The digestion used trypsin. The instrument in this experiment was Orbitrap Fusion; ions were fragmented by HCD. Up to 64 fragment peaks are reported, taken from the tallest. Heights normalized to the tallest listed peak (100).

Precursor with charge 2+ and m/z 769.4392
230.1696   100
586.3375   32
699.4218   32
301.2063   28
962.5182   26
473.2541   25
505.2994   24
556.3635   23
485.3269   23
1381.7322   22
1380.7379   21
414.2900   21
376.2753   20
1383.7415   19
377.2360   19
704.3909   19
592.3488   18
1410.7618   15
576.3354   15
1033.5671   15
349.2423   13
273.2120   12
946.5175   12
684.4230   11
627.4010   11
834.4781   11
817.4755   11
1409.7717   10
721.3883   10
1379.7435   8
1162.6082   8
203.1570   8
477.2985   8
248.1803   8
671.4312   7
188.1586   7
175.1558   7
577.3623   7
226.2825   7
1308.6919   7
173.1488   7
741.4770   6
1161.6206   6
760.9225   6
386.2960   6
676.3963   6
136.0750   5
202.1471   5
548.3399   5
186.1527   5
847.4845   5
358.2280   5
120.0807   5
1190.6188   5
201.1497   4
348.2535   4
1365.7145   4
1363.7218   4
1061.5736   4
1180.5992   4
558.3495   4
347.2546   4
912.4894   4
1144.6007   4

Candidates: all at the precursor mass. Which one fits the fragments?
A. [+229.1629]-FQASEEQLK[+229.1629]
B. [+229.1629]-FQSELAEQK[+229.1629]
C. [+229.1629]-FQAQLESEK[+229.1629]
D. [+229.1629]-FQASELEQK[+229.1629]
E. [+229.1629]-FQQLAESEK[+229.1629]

Candidate C. Matched fragment ions of the b and y series: 8 for A, 6 for B, 14 for C, 8 for D and 10 for E.

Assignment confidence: 90%
What each peak is: 120.08 = F immonium | 230.17 = intact tag | 349.24 = a1 | 376.28 = y1 | 377.24 = b1 | 473.25 = y6-NH3^2 | 477.30 = a2 | 505.30 = b2 | 548.34 = a3 | 576.34 = b3 | 592.35 = y3 | 676.40 = a4 | 704.39 = b4 | 721.39 = y4 | 760.92 = precursor-NH3^2 | 817.48 = b5 | 834.48 = y5 | 946.52 = b6 | 962.52 = y6 | 1033.57 = b7 | 1144.60 = b8-H2O | 1161.62 = y8 | 1162.61 = b8